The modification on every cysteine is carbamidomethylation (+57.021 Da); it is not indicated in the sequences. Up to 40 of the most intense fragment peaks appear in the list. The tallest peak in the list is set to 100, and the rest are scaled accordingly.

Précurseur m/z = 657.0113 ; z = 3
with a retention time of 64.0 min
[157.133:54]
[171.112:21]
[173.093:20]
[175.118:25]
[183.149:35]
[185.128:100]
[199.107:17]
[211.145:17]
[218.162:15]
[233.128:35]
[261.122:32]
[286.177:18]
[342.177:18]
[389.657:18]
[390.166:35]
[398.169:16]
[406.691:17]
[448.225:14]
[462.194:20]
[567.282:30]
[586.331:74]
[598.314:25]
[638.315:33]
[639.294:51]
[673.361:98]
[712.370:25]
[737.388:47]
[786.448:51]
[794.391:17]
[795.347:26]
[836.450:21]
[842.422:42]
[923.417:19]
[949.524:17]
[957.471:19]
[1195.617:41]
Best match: IATPYEVGSQHLSPTVNR [90%]
Monoisotopic mass: 1968.0065 Da | Matched intensity: 61% | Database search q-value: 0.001 | Protein's organism: Cupriavidus metallidurans
Assignments:
  185.128 b(2)
  673.361 y(6)
  586.331 y(5)
  157.133 a(2)
  786.448 y(7)
  842.422 y(15)++
  1195.617 y(11)
  390.166 internal PYE
  233.128 internal PY-CO
  261.122 internal PY
  712.370 y(13)++
  175.118 y(1)
  598.314 y(11)++
  171.112 internal TP-CO
  173.093 internal AT
  286.177 b(3)
  199.107 internal TP

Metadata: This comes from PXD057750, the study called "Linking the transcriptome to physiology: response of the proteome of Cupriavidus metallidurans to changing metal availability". The origin of the sample is Cupriavidus metallidurans CH34. The sample: medium: Tris-buffered mineral salt medium with sodium gluconate. Protein digestion was performed with trypsin. These are HCD spectra acquired on Orbitrap Exploris 480.